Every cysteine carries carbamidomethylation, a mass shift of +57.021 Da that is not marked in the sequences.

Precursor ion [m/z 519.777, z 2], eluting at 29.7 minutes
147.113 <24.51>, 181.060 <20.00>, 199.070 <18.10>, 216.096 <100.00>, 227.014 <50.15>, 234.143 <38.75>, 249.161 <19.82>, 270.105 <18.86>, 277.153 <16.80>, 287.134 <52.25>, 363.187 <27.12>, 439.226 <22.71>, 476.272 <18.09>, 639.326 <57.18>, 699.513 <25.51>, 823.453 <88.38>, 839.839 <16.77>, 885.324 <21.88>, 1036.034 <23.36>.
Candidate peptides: {"SQAIYLESK": "secure"}
Modifications: none
Molecular formula: C46H75N11O16
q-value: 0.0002
From protein: Sin3 histone deacetylase corepressor complex component SDS3 (SUDS3, Q9H7L9)
Protein positions: 272-280
Assigned peaks:
- y_1, 147.113
- b_2-NH3, 199.070
- b_2, 216.096
- y_2, 234.143
- internal IY-CO, 249.161
- b_3-NH3, 270.105
- internal IY, 277.153
- b_3, 287.134
- y_3, 363.187
- y_4, 476.272
- y_5, 639.326
- y_7, 823.453

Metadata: The sample was taken from Homo sapiens. Sample details: treatment: bait: KAT6A-TIF2 fusion. Proteins were cut into peptides with trypsin. These are HCD spectra acquired on Orbitrap Exploris 480.